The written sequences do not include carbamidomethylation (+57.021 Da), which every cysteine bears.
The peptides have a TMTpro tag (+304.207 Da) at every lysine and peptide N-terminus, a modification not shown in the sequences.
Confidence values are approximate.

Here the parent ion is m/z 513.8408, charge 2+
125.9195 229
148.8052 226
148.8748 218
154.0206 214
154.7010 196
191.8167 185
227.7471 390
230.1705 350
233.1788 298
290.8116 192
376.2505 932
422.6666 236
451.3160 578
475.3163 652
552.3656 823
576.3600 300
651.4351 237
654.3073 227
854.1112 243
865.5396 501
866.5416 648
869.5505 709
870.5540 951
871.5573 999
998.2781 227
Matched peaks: none made
Suggested sequence: unassigned

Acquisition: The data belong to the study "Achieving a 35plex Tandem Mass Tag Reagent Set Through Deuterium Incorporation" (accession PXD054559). This sample is of Homo sapiens origin. Sample details: material: cells. The digest was prepared with trypsin. Fragmentation was carried out by HCD.